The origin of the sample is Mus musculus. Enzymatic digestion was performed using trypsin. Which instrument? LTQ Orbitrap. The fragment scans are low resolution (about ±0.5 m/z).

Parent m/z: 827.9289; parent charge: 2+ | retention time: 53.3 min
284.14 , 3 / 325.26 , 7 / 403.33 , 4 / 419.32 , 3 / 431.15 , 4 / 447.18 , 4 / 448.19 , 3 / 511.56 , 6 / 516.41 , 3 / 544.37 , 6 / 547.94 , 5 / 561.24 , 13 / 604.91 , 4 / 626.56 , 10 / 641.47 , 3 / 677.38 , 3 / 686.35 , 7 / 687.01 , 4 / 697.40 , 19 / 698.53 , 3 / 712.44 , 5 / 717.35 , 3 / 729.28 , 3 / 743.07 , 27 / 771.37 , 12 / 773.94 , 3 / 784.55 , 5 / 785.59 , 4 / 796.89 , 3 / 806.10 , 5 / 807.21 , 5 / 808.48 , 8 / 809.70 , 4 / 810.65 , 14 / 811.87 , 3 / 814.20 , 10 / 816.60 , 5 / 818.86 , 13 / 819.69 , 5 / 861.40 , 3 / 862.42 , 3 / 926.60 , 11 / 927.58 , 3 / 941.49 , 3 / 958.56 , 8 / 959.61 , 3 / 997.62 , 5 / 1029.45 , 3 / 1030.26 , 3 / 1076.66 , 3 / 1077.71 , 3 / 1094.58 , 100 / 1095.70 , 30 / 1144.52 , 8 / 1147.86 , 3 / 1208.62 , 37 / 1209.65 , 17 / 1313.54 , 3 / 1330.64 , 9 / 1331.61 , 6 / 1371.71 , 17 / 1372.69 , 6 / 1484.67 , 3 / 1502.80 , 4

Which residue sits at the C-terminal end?
K, lysine.

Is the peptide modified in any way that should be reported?
Yes, the following: a heavy SILAC label on K15.

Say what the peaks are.
325.26: y3 +TAK(+6) | 697.40: y6 +ADW | 926.60: y8 +TQ | 997.62: y9 +A | 1094.58: y10 +P | 547.94: y10^2+ | 1208.62: y11 +N | 604.91: y11^2+ | 1371.71: y12 +Y | 686.35: y12^2+ | 743.07: y13^2+ +I | 284.14: b3 +AVI | 447.18: b4 +Y | 561.24: b5 +N | 729.28: b7 +PA | 958.56: b9 +TQ | 1029.45: b10 +A | 1144.52: b11 +D | 1330.64: b12 +W | 1502.80: b14 +TA | 808.48: y7-17 | 1076.66: y10-18 | 544.37: b5-17 | 641.47: b6-17 | 712.44: b7-17 | 941.49: b9-17 | 419.32: a4 | 818.86: parent-18^2+ | 698.53: y6 isotope | 927.58: y8 isotope | 959.61: b9 isotope | 1095.70: y10 isotope | 1209.65: y11 isotope | 1331.61: b12 isotope | 1372.69: y12 isotope

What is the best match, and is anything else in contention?
AVIYNPATQADWTAK(+6)
Confidence: 99%

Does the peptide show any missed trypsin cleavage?
Count: 0.